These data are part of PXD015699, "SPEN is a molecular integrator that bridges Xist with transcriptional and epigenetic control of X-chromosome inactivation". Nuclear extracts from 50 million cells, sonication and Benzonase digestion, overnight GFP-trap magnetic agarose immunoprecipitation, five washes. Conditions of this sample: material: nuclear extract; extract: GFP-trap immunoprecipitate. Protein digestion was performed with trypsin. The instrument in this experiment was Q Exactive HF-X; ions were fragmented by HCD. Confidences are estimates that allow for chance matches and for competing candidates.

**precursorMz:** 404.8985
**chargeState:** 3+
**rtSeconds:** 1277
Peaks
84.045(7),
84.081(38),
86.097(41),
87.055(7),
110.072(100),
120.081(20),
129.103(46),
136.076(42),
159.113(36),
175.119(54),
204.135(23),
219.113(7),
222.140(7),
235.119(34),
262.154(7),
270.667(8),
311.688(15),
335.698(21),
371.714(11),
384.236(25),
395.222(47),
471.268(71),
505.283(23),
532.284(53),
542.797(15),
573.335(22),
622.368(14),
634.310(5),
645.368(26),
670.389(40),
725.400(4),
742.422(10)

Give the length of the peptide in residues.
A total of 11 residues.

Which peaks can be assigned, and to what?
m/z 471.27: b4
m/z 532.28: y5
m/z 129.10: y1-H2O
m/z 86.10: imm. L/I
m/z 84.08: imm. K-NH3
m/z 645.37: y6
m/z 384.24: b3
m/z 204.14: y2
m/z 505.28: b9++
m/z 371.71: y7++
m/z 742.42: y7
m/z 87.06: imm. N
m/z 725.40: y7-NH3

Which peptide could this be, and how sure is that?
RLNSPIGRDGK
Confidence: 99%
Other contenders: none in contention